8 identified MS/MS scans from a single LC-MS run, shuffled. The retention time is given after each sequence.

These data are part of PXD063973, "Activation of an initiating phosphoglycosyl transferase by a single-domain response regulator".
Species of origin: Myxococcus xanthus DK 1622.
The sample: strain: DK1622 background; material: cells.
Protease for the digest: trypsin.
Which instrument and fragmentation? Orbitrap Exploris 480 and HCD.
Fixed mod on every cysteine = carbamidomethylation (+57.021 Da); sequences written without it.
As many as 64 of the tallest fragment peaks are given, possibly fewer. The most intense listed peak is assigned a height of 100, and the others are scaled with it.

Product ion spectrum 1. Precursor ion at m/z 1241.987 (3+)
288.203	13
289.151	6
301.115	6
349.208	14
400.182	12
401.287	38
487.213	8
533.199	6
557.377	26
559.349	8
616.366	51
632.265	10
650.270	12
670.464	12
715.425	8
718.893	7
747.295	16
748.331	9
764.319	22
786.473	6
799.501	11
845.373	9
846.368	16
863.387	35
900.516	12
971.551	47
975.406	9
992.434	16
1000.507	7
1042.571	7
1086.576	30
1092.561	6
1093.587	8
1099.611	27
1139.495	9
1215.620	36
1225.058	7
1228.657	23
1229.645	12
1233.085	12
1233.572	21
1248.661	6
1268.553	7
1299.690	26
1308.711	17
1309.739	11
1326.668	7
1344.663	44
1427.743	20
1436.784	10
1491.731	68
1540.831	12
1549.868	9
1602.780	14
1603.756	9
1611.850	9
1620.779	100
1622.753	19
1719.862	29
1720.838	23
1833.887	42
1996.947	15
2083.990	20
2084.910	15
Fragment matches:
349.21 y(3)
559.35 y(5)
616.37 y(6)
715.43 y(7)
786.47 y(8)
900.52 y(9)
971.55 y(10)
1042.57 y(11)
1099.61 y(12)
1228.66 y(13)
1299.69 y(14)
1427.74 y(15)
1540.83 y(16)
1611.85 y(17)
1308.71 b(13)
1436.78 b(14)
718.89 b(14)++
1549.87 b(15)
1000.51 b(19)++
1092.56 b(21)++
1248.66 b(24)++
Candidate: IAGQSPLKEGDLVQIGDYDLALQAEGAANAVGPITTK
How sure: 0.99
Retention time: 35.5 min

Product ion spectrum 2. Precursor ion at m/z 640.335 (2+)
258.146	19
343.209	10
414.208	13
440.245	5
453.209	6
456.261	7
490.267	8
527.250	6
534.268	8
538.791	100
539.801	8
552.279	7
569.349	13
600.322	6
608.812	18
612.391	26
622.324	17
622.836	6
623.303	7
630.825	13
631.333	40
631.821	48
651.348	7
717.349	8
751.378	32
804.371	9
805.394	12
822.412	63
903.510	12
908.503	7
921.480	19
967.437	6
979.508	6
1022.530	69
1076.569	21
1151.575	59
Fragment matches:
453.21 y(3)
552.28 y(4)
751.38 y(6)
822.41 y(7)
921.48 y(8)
1022.53 y(9)
1151.58 y(10)
258.15 b(2)
534.27 y(4)-H2O
805.39 y(7)-NH3
631.33 precursor-H2O++
631.82 precursor-NH3++
Candidate: KETVAAQVYDR
How sure: 0.99
Retention time: 12.6 min

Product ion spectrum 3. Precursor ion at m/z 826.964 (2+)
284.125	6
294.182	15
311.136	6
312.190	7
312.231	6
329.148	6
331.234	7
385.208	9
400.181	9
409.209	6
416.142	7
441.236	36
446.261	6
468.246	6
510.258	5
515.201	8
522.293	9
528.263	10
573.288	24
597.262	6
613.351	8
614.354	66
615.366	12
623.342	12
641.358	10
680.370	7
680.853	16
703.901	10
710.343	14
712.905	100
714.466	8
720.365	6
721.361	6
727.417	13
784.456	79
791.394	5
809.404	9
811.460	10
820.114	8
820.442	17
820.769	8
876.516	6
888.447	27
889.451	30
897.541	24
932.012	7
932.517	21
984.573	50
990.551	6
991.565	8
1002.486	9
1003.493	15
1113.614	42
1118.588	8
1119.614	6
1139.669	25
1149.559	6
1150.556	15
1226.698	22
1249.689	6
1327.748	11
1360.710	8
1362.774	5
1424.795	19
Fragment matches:
331.23 y(3)
446.26 y(4)
614.35 y(6)
784.46 y(8)
897.54 y(9)
984.57 y(10)
1113.61 y(11)
1226.70 y(12)
1327.75 y(13)
1424.80 y(14)
712.91 y(14)++
703.90 y(14)-H2O++
409.21 b(4)-H2O
522.29 b(5)-H2O
284.13 internal-PAD
294.18 internal-PTL-H2O
312.19 internal-PTL
441.24 internal-PTLE
468.25 internal-PADIA
528.26 internal-PTLES
Candidate: EVPTLESLGLPADIAK
How sure: 0.90
Further peaks fit a co-eluting peptide: GFSPLFNPAFPDDVK/2 at m/z 825.91, with y(5) 573.29, y(7) 791.39, y(8) 888.45, y(9) 1002.49, y(10) 1149.56
Retention time: 34.5 min

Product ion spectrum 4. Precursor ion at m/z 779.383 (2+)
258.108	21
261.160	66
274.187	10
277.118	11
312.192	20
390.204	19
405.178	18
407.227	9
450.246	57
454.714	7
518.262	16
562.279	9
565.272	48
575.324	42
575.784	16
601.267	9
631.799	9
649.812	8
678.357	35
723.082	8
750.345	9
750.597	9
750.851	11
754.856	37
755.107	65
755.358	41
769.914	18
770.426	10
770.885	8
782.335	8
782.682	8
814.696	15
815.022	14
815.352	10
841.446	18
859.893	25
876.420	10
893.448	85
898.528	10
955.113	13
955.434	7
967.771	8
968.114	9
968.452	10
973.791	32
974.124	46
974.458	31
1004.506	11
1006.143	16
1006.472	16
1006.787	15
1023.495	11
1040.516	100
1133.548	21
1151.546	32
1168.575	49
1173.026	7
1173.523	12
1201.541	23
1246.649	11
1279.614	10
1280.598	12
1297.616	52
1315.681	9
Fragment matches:
450.25 y(4)
565.27 y(5)
678.36 y(6)
893.45 y(8)
1040.52 y(9)
1168.58 y(10)
1297.62 y(11)
261.16 b(2)
390.20 b(3)
518.26 b(4)
876.42 y(8)-NH3
1023.50 y(9)-NH3
1151.55 y(10)-NH3
575.78 y(10)-H2O++
1279.61 y(11)-H2O
1280.60 y(11)-NH3
258.11 internal-EQ
277.12 internal-FE
405.18 internal-FEQ
Candidate: LFEQFNTIDGFAR
How sure: 0.90
Retention time: 31.9 min

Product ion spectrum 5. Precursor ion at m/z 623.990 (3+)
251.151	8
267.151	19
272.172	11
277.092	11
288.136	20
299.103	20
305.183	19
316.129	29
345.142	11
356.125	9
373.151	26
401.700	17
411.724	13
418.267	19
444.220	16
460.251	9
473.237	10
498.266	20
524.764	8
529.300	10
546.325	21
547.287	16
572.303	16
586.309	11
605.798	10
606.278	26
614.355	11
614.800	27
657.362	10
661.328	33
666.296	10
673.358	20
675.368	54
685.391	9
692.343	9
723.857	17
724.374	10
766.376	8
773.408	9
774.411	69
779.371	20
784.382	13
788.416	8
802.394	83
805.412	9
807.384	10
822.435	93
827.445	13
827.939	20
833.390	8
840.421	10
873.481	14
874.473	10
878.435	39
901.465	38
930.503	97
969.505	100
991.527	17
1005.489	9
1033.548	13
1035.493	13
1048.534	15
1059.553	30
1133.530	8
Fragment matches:
305.18 y(3)
418.27 y(4)
546.33 y(5)
675.37 y(6)
822.44 y(7)
411.72 y(7)++
969.51 y(8)
827.45 y(14)++
673.36 b(6)
802.39 b(7)
401.70 b(7)++
901.47 b(8)
1048.53 b(9)
524.76 b(9)++
529.30 y(5)-NH3
657.36 y(6)-H2O
805.41 y(7)-NH3
784.38 b(7)-H2O
345.14 internal-SQE
473.24 internal-KSQE
827.94 y(14)++ 13C
Candidate: SELKSQEVFFEQLGTK
How sure: 0.99
Retention time: 26.5 min

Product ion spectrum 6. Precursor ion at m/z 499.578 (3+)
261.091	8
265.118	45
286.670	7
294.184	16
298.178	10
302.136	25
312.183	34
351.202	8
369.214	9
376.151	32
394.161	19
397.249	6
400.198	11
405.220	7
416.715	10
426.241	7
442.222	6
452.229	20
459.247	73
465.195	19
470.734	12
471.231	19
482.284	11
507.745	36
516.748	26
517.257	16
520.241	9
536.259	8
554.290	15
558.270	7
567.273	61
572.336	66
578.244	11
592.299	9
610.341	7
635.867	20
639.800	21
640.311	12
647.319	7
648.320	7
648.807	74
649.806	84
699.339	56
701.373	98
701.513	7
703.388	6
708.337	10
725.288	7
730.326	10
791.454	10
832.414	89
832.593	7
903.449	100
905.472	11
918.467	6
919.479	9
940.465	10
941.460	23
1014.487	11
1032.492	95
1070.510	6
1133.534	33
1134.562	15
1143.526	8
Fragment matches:
459.25 y(3)
572.34 y(4)
286.67 y(4)++
701.37 y(5)
832.41 y(6)
416.72 y(6)++
903.45 y(7)
452.23 y(7)++
1032.49 y(8)
516.75 y(8)++
1133.53 y(9)
567.27 y(9)++
648.81 y(10)++
442.22 y(3)-NH3
1014.49 y(8)-H2O
507.75 y(8)-H2O++
558.27 y(9)-H2O++
639.80 y(10)-H2O++
261.09 internal-ME
265.12 internal-YT
302.14 internal-TEA
376.15 internal-YTE-H2O
394.16 internal-YTE
465.20 internal-YTEA
Candidate: TVYTEAMEIFHR
How sure: 0.99
Retention time: 29.9 min

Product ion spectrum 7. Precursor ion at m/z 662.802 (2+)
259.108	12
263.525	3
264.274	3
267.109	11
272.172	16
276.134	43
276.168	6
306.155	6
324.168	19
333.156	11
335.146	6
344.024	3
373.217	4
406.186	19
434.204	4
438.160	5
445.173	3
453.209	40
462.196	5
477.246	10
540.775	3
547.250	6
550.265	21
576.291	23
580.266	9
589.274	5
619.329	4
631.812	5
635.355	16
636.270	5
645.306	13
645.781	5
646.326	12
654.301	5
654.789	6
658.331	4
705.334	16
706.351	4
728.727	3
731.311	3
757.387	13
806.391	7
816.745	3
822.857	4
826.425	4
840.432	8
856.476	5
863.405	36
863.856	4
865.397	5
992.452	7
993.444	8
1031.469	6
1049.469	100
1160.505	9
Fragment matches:
335.15 y(2)
406.19 y(3)
576.29 y(5)
705.33 y(6)
806.39 y(7)
863.41 y(8)
992.45 y(9)
1049.47 y(10)
589.27 y(11)++
276.13 b(2)
333.16 b(3)
462.20 b(4)
1031.47 y(10)-H2O
1160.51 y(11)-NH3
580.27 y(11)-H2O++
259.11 b(2)-NH3
445.17 b(4)-NH3
731.31 b(7)-H2O
434.20 a(4)
Candidate: FQGEGTEGIACR
How sure: 0.99
Retention time: 14.5 min

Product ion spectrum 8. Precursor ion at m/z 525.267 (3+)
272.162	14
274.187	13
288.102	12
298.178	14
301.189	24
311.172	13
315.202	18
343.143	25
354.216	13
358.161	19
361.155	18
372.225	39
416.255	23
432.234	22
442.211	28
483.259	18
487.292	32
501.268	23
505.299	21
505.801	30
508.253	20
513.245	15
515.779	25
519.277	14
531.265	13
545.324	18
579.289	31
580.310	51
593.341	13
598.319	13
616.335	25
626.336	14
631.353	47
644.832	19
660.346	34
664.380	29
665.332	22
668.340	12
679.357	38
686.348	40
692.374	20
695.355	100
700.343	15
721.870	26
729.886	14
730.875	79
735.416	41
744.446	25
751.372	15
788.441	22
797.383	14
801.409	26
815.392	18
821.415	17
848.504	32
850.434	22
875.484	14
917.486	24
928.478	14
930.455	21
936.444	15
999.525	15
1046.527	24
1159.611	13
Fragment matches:
315.20 y(3)
416.26 y(4)
487.29 y(5)
616.34 y(6)
801.41 y(9)
930.46 y(10)
361.16 b(4)
531.27 b(6)
298.18 y(3)-NH3
598.32 y(6)-H2O
343.14 b(4)-H2O
442.21 b(5)-H2O
513.25 b(6)-H2O
626.34 b(7)-H2O
519.28 precursor-H2O+++
Candidate: GAMTVALEGGAEATKAP
How sure: 0.99
Further peaks fit a co-eluting peptide: LATELEEKDIAWR/3 at m/z 525.28, with y(3) 432.23, y(4) 545.32, y(5) 660.35, y(6) 788.44, y(7) 917.49, y(8) 1046.53, y(9) 1159.61
Retention time: 22.9 min